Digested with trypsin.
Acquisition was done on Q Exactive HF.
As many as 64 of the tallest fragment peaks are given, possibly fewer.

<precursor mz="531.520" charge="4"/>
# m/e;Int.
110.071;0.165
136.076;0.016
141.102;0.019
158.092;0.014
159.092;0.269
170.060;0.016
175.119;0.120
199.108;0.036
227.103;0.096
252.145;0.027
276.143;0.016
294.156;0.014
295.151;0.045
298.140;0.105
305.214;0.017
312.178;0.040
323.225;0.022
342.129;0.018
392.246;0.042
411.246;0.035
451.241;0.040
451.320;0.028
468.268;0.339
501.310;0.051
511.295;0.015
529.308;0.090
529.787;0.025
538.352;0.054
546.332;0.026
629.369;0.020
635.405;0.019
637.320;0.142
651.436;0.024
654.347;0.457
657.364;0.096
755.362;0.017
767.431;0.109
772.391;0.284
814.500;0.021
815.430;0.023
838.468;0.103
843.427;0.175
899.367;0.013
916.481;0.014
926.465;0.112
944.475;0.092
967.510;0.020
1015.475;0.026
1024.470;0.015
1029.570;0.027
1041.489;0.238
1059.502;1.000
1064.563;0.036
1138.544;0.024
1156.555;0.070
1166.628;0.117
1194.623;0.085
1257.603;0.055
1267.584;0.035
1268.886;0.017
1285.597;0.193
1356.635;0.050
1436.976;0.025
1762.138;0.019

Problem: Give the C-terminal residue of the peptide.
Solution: Arginine (R).

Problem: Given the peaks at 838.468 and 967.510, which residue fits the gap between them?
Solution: A residue mass of 129.043, that of glutamate (E), matches the observed gap of 129.042.

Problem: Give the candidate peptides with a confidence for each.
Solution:
* (tmtpro)-SHQDATDPEALWGVHR 0.99

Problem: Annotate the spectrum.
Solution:
y1 175.119
y2 312.178
y3 411.246
y4 468.268
y5 654.347
y6 767.431
y7 838.468
y8 967.510
y9 1064.563
b1 392.246
b2 529.308
b3 657.364
b4 772.391
b5 843.427
b6 944.475
b7 1059.502
b8 1156.555
b9 1285.597
b10 1356.635
y1-NH3 158.092
y2-NH3 295.151
y4-NH3 451.241
y5-NH3 637.320
b2-H2O 511.295
b4-NH3 755.362
b6-H2O 926.465
b7-H2O 1041.489
b8-H2O 1138.544
b9-H2O 1267.584
a2 501.310
a3 629.369
a5 815.430
a6 916.481
a9 1257.603
PE-CO internal 199.108
PE internal 227.103
GVH internal 294.156
PEA internal 298.140
DPE internal 342.129
imm(H) 110.071
imm(W) 159.092
tag ion 305.214

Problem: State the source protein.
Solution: Inverted formin 2 (Inf2, A0ABK0LVR6), residues 1167 to 1182 (shared; other genes: 1).

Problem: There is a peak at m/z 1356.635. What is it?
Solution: At m/z 1356.635: b10, corresponding to the first 10 residues (SHQDATDPEA), charge 1+.

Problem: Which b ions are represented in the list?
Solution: b1, b2, b3, b4, b5, b6, b7, b8, b9 and b10.

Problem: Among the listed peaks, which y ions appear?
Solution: y1, y2, y3, y4, y5, y6, y7, y8 and y9.